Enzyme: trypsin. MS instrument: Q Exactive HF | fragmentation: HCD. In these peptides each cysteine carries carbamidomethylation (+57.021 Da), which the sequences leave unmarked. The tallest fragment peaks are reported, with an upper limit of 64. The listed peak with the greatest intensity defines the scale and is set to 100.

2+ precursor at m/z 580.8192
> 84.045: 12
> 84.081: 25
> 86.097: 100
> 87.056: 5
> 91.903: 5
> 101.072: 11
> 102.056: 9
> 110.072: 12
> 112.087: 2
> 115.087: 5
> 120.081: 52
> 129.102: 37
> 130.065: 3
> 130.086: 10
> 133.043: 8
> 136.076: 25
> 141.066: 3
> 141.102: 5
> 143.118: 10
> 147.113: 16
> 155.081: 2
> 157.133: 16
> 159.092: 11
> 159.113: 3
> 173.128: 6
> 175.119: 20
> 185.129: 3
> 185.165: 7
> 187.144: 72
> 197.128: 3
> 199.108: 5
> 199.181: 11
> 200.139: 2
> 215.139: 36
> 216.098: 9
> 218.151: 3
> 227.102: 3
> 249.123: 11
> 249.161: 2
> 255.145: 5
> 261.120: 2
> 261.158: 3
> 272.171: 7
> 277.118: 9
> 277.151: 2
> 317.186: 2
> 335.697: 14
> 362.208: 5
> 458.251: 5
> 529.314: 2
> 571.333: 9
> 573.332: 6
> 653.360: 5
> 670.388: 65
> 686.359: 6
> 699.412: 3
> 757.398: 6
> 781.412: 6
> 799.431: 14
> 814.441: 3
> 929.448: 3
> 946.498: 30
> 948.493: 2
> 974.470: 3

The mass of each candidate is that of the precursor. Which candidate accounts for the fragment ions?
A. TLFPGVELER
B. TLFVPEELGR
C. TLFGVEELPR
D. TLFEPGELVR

Candidate D, TLFEPGELVR. Ion types: b and y; matched: 5 for A, 5 for B, 6 for C and 8 for D.

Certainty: 0.99
What each peak is: y1 175.119; y5 573.332; y6 670.388; y6++ 335.697; y7 799.431; y8 946.498; b2 215.139; b3 362.208; y6-NH3 653.360; y7-H2O 781.412; b2-H2O 197.128; a2 187.144; int. PG 155.081; int. EP-CO 199.108; int. EP 227.102; int. FE-CO 249.123; int. LF 261.158; int. FE 277.118; imm(E-H2O) 84.045; imm(L/I) 86.097; imm(E) 102.056; imm(R-NH3) 112.087; imm(F) 120.081